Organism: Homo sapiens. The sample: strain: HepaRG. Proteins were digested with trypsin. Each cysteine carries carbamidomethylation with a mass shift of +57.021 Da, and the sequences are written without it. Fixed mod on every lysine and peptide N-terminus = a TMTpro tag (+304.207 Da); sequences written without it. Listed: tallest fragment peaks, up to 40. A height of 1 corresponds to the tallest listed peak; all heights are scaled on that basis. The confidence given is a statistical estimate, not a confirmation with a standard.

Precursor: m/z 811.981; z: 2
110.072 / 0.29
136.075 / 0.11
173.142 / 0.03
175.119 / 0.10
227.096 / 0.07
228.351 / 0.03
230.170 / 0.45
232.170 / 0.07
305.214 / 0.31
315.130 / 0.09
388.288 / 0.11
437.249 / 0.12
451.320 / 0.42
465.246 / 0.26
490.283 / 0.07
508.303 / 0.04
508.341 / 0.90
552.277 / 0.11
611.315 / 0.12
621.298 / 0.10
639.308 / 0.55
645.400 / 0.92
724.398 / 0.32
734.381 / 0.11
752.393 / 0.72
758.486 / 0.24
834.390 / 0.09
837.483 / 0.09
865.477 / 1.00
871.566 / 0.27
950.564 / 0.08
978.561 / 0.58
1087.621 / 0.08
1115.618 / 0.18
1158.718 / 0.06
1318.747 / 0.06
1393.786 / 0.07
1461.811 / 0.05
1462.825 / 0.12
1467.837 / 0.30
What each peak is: {"y(1)": 451.320, "y(2)": 508.341, "y(3)": 645.400, "y(4)": 758.486, "y(5)": 871.566, "y(8)": 1158.718, "b(1)": 465.246, "b(2)": 552.277, "b(3)": 639.308, "b(4)": 752.393, "b(5)": 865.477, "b(6)": 978.561, "b(7)": 1115.618, "b(3)-H2O": 621.298, "b(4)-H2O": 734.381, "a(1)": 437.249, "a(3)": 611.315, "a(4)": 724.398, "a(5)": 837.483, "a(6)": 950.564, "a(7)": 1087.621, "H immonium": 110.072, "cleaved tag": 305.214}
First choice: CSSILLHGK, probability 99%
PTMs: only the fixed ones | Molecular formula: C59[13C]14H125N15[15N]4O19S | Theoretical neutral mass: 1621.9471 Da | Bond coverage: 8 of 8 | Source protein: Sodium/potassium-transporting ATPase subunit alpha-1 (ATP1A1, P05023) | Protein's organism: Homo sapiens | Measured neutral mass: 1621.947 Da